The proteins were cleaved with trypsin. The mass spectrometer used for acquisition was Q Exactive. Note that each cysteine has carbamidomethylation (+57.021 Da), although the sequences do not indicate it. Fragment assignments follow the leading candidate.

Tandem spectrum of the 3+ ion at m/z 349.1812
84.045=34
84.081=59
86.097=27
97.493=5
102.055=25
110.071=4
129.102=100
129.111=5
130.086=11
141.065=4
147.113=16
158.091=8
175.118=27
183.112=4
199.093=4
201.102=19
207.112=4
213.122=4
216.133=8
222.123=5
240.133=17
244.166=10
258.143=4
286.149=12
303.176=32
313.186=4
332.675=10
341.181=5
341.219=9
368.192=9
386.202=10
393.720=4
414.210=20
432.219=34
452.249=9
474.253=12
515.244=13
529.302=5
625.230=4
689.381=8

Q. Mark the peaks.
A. [(175.118, "y1 +R"), (303.176, "y2 +Q"), (432.219, "y3 +E"), (386.202, "b3 +KQE"), (515.244, "b4 +E"), (158.091, "y1-NH3"), (286.149, "y2-NH3"), (414.210, "y3-H2O"), (240.133, "b2-NH3"), (368.192, "b3-H2O"), (84.045, "immonium E-H2O"), (84.081, "immonium K-NH3"), (102.055, "immonium E")]

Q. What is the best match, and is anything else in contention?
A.
#1 KQEEVEQR - 0.99

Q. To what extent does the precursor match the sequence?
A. By calculation the m/z is 349.1806, which means an error of +1.7 ppm.

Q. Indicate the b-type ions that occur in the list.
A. b3 and b4.

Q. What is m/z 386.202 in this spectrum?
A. Peak at m/z 386.202, assigned b3: the first 3 residues (KQE), charge 1+.

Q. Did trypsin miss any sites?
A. Missed cleavage count: 1; located after K1.